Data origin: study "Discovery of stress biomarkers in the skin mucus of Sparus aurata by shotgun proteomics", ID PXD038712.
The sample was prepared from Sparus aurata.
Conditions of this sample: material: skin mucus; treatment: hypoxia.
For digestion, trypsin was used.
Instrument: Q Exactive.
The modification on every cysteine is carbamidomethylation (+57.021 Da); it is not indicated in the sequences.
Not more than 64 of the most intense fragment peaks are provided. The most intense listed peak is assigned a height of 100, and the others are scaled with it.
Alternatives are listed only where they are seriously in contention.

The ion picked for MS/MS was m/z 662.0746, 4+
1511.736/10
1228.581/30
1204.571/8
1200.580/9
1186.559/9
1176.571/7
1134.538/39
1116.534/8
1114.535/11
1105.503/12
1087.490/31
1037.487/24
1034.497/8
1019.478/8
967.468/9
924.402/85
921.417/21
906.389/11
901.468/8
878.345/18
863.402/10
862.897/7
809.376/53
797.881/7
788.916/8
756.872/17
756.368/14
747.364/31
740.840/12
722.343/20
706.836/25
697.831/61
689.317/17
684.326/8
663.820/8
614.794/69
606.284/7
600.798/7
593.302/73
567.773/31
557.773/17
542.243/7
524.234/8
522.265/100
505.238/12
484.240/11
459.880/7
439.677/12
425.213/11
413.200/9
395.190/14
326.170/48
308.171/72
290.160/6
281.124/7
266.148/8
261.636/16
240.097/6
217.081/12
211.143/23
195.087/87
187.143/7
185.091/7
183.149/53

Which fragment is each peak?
{"y3 +SYR": 425.21, "y4 +P": 522.27, "y4^2": 261.64, "y5 +A": 593.30, "y6 +E": 722.34, "y7 +S": 809.38, "y8 +D": 924.40, "y9 +L": 1037.49, "y10 +P": 1134.54, "y10^2": 567.77, "b2 +GH": 195.09, "b3 +L": 308.17, "b8": 967.47, "b8^2": 484.24, "b9 +F": 1114.54, "b9^2": 557.77, "b10 +N": 1228.58, "b10^2": 614.79, "b12^2 +PS": 706.84, "b13 +V": 1511.74, "b13^2": 756.37, "y4-17": 505.24, "y8-18": 906.39, "y9-18": 1019.48, "y10-18": 1116.53, "b3-18": 290.16, "b10-17^2": 606.28, "b12-18^2": 697.83, "b13-18^2": 747.36, "a10": 1200.58, "internal LP-28": 183.15, "internal PS": 185.09, "internal LP": 211.14, "internal SE": 217.08, "internal LPD": 326.17, "internal PLDS": 413.20, "internal PLDSE": 542.24, "b13^2 M+1": 756.87}

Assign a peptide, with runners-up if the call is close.
GHLPDRYQFNPSVPLDSEAPSYR [0.99]